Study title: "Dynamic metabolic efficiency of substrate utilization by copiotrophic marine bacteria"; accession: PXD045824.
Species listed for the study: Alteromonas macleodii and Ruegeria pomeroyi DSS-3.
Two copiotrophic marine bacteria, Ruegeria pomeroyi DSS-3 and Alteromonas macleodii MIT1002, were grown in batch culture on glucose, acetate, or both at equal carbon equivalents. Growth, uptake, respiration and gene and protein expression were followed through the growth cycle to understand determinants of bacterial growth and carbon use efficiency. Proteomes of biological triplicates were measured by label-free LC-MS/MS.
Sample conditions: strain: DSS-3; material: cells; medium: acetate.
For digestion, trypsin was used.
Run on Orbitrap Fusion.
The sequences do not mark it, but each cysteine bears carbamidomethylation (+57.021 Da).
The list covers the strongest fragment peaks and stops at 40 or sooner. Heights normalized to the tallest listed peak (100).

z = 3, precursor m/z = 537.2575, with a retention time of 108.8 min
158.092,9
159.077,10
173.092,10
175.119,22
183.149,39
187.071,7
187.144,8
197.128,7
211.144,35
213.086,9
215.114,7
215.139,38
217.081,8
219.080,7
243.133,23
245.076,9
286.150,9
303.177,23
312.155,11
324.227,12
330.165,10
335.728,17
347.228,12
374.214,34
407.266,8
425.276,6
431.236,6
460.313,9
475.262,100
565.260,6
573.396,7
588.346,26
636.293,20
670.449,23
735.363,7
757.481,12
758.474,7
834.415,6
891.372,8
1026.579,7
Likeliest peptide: LTDMSVEDMITAAGR, near certain, 99%
Precursor mass error: +1.2 ppm | Share of listed intensity explained: 55% | Bonds covered: 9 of 14 | From protein: Thiolase family protein (SPO1013, Q5LUP0) | Position in protein: 15-29 | Observed mass: 1608.751 Da | Residues whose order the peaks leave open: L1-T2, M4-E7, A13-G14
Fragment assignments: 475.262 y5+; 215.139 b2+; 374.214 y4+; 588.346 y6+; 303.177 y3+; 175.119 y1+; 312.155 b3-H2O+; 173.092 int TA; 330.165 b3+; 245.076 int ED; 158.092 y1-NH3+; 286.150 y3-NH3+; 217.081 int TD; 187.144 a2+; 891.372 b8+; 215.114 y2-NH3+; 197.128 b2-H2O+; 219.080 int MS; 834.415 y8+
Looks chimeric with: IEPIIGTESPLLTVK (3+), giving 243.133 b2+; 347.228 y3+; 460.313 y4+; 573.396 y5+; 670.449 y6+; 757.481 y7+